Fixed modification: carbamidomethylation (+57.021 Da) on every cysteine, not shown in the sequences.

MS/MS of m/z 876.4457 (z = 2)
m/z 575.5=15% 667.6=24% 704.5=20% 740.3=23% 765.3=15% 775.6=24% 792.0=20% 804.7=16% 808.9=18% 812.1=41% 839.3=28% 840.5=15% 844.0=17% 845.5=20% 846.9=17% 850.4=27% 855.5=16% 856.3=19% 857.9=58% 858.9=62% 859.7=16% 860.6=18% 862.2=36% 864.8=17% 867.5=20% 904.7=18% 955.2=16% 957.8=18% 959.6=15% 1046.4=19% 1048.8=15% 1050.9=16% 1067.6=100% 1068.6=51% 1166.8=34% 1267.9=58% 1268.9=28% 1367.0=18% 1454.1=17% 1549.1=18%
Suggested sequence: AAGVSVTVYEAENSIGGK (confidence 99%)
Calculated monoisotopic mass: 1750.8737 Da
Share of listed intensity explained: 45%
Bond coverage: 10 of 17
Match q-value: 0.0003
Explained peaks: 575.5 (y_6) | 704.5 (y_7) | 775.6 (y_8) | 904.7 (y_9) | 1067.6 (y_10) | 1166.8 (y_11) | 1267.9 (y_12) | 1367.0 (y_13) | 1454.1 (y_14) | 1048.8 (b_11) | 1549.1 (b_16) | 667.6 (b_8-H2O) | 959.6 (b_10-H2O) | 867.5 (precursor-H2O++) | 1068.6 (y_10 iso1) | 1268.9 (y_12 iso1)

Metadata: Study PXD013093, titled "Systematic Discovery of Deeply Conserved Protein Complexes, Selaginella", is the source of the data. The sample originates from Selaginella moellendorffii. Recorded for this sample: run type: fraction series; material: green tissue; extract: native protein extract, size exclusion chromatography; fraction: SEC fraction 30. Digested with trypsin. Acquired on Orbitrap Fusion Lumos. Fragment masses are of low resolution, good to about 0.5 m/z.